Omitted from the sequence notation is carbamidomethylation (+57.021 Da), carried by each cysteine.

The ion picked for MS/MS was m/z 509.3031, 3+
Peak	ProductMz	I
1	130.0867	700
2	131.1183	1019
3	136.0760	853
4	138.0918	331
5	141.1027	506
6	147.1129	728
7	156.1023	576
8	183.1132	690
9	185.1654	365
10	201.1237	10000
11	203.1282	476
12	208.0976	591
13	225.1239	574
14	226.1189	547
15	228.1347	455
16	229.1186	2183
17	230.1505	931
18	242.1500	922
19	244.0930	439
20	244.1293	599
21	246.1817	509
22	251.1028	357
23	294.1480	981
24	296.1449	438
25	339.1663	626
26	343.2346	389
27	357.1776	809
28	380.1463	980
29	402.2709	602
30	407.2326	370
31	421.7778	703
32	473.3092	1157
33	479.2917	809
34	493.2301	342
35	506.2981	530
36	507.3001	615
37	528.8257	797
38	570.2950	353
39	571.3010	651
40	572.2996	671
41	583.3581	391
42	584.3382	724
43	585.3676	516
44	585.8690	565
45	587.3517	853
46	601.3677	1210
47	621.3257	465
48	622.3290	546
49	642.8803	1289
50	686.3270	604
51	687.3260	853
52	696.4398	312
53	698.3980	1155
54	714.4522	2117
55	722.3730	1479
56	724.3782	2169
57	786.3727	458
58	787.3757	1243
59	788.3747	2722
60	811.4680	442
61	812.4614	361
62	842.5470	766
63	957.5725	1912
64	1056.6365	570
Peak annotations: 147.11 -> y1, 246.18 -> y2, 402.27 -> y3, 473.31 -> y4, 601.37 -> y5, 714.45 -> y6, 842.55 -> y7, 421.78 -> y7(2+), 957.57 -> y8, 479.29 -> y8(2+), 1056.64 -> y9, 528.83 -> y9(2+), 585.37 -> y10(2+), 642.88 -> y11(2+), 242.15 -> b2, 357.18 -> b3, 130.09 -> y1-NH3, 584.34 -> y5-NH3, 698.40 -> y12-NH3(2+), 225.12 -> b2-NH3, 339.17 -> b3-H2O, 585.87 -> y10(2+) isotope
First choice: LQDLVDKLQAK(fo)VK, 90%
PTMs: formylation on K11; Calculated monoisotopic mass: 1524.8875 Da; Precursor mass error: -0.0 ppm; Explained intensity: 33%; Backbone bonds with an ion: 11 of 12

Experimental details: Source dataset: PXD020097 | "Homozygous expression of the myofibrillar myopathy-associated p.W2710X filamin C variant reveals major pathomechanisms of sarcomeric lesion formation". The sample under study is from Mus musculus. Laser microdissection of type I and II soleus fiber sarcoplasm; formic acid lysis, reduction/alkylation, tryptic digestion; ~200 ng peptides on UltiMate 3000 nano LC coupled to Q Exactive, label-free DDA; Mascot search, spectral counting. Experimental condition: material: soleus muscle fiber sarcoplasm, laser-microdissected; extract: tryptic digest. Cleavage enzyme: trypsin. The spectra were recorded on Q Exactive.